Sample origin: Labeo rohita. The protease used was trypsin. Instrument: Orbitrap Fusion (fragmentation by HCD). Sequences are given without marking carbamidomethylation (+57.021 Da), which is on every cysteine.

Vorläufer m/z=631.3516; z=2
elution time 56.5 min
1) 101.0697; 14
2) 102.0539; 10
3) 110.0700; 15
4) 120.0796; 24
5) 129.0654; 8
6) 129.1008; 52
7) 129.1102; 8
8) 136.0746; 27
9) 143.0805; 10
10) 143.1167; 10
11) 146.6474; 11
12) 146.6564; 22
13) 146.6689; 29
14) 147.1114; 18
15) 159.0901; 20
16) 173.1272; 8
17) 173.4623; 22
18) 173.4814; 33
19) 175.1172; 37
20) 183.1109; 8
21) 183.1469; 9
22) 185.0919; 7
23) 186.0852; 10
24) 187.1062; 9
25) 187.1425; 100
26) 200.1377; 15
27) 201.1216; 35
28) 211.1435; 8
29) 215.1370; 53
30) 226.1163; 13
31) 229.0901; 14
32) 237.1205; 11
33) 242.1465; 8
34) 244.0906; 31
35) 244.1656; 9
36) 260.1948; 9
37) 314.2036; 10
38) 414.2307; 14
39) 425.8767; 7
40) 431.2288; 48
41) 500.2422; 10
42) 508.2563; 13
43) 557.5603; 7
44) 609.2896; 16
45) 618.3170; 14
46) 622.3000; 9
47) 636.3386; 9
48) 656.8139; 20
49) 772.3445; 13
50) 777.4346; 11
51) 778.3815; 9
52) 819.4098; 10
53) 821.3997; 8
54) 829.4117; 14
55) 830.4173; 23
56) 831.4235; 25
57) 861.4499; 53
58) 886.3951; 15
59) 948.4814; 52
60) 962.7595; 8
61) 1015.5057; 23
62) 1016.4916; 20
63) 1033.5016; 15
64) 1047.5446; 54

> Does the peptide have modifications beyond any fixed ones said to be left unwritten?
None.

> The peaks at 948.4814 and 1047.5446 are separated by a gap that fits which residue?
The gap equals 99.0632 and corresponds to valine (V), which has a residue mass of 99.0684.

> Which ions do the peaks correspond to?
175.1172  y1
636.3386  y5
861.4499  y7
431.2288  y7^2+
948.4814  y8
1047.5446  y9
215.1370  b2
314.2036  b3
187.1425  a2
101.0697  Imm-Q
120.0796  Imm-F

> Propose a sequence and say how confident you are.
* TIVSPQNVTFR | 0.95

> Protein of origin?
palmitoyl-protein hydrolase (ROHU_036458, A0A498MX46), residues 881 to 891; the same sequence is also encoded elsewhere (other genes: 1).

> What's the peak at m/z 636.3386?
Assignment for m/z 636.3386: y5, i.e. the last 5 residues (NVTFR), charge 1+.